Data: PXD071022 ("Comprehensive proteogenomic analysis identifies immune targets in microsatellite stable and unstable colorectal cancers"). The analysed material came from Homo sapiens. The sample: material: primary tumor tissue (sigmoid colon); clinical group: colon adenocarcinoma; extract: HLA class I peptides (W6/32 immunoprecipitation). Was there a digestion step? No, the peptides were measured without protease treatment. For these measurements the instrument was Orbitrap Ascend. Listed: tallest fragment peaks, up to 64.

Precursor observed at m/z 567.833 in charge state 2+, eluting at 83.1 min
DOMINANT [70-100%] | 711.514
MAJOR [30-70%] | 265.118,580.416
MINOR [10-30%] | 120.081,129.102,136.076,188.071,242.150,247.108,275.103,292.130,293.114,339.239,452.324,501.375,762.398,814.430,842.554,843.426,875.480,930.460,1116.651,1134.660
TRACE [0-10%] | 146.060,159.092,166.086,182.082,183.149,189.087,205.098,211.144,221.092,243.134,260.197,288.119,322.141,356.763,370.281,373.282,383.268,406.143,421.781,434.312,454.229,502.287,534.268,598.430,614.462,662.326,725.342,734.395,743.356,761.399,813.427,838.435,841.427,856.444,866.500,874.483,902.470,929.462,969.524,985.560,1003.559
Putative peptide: EYMPIKLKI - 99%
Backbone bonds with an ion: 7 of 8
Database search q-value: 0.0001
Protein: Protein strawberry notch homolog 1 (SBNO1, A3KN83)
Species: Homo sapiens
Observed mass: 1133.651 Da
Residues whose order the peaks leave open: E1-Y2
Identified fragments:
136.076 → Imm-Y
183.149 → internal-PI-CO
211.144 → internal-PI
260.197 → y2
265.118 → a2
275.103 → b2-H2O
293.114 → b2
339.239 → internal-PIK
370.281 → internal-KLK
373.282 → y3
406.143 → b3-H2O
421.781 → y7++
452.324 → internal-PIKL
501.375 → y4
502.287 → b8++
580.416 → internal-PIKLK
614.462 → y5
711.514 → y6
842.554 → y7
985.560 → b8-H2O
1003.559 → b8
1134.660 → parent